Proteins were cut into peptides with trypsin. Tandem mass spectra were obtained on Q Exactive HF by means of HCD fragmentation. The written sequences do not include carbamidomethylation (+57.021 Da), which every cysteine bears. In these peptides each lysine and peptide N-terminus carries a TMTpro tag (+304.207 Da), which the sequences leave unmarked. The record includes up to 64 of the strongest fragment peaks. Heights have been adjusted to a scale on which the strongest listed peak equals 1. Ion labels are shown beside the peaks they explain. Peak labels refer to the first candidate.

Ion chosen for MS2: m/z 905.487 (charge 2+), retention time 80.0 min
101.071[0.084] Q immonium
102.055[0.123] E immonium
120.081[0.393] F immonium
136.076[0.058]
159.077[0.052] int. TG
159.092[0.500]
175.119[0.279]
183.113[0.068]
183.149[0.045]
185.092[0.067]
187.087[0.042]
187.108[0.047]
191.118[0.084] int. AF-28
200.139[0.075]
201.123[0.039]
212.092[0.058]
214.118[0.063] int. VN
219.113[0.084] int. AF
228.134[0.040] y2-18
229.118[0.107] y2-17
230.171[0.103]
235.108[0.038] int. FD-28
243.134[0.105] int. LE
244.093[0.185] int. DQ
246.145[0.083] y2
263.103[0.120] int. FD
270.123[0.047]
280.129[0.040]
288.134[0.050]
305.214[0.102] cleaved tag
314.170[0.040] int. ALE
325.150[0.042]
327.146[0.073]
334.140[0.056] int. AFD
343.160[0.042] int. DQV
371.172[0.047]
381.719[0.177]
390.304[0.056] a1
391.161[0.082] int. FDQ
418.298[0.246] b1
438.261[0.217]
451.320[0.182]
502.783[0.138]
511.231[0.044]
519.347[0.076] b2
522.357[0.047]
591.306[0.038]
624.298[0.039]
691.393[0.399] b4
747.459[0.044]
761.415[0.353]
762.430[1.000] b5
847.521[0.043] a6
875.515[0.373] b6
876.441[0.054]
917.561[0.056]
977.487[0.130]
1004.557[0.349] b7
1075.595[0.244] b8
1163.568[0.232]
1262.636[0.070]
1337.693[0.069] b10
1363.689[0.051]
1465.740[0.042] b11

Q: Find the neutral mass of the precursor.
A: 1808.959 Da, where the mass equals 2 times (m/z − 1.00728).

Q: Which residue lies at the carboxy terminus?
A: Leucine or isoleucine (L/I).

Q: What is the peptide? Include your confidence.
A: LTGDALEAFDQVNI (strong, 90%)

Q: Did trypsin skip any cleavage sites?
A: No missed sites.

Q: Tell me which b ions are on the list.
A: b1, b2, b4, b5, b6, b7, b8, b10 and b11.